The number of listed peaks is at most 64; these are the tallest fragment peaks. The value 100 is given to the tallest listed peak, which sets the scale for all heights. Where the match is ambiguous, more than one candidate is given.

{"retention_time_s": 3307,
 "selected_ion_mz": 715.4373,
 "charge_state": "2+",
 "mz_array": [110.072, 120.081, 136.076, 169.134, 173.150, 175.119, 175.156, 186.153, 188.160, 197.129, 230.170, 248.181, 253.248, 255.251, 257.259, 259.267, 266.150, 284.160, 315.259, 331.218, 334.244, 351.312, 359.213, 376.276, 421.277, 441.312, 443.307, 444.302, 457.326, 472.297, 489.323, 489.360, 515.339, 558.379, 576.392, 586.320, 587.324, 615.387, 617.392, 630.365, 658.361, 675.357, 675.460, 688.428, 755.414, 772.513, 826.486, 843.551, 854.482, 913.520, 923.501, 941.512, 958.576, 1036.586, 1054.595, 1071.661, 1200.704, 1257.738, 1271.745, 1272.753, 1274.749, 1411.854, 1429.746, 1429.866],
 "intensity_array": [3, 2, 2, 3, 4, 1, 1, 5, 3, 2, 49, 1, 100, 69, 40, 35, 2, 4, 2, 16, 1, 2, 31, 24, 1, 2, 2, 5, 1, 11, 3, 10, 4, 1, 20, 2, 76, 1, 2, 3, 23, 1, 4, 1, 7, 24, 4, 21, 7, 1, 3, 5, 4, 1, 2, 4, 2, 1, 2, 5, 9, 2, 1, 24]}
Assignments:
376.276 y1+ +K[TMT6plex]
489.360 y2+ +L
576.392 y3+ +S
675.460 y4+ +V
772.513 y5+ +P
843.551 y6+ +A
958.576 y7+ +D
1071.661 y8+ +L
359.213 b1+ +[TMT6plex]-E
472.297 b2+ +L
587.324 b3+ +D
658.361 b4+ +A
755.414 b5+ +P
854.482 b6+ +V
941.512 b7+ +S
1054.595 b8+ +L
558.379 y3-H2O+
923.501 b7-H2O+
1036.586 b8-H2O+
331.218 a1+
444.302 a2+
630.365 a4+
826.486 a6+
913.520 a7+
1429.866 p+
169.134 int PV-CO
197.129 int PV
266.150 int PVS-H2O
284.160 int PVS
230.170 tag ion
Peptide: [TMT6plex]-ELDAPVSLK[TMT6plex] (0.99)
Mods: a TMT 6/10/11-plex tag on the N-terminus and a TMT 6/10/11-plex tag on K9 | Formula: C59[13C]8H114N12[15N]2O19 | Calculated monoisotopic mass: 1428.8594 Da | Precursor error: +0.5 ppm | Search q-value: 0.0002

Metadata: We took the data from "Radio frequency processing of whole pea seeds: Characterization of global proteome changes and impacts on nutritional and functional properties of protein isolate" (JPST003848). Species sampled: Lathyrus oleraceus subsp. oleraceus. Recorded for this sample: material: seed protein isolate. Protease: trypsin. Acquisition was done on Q Exactive.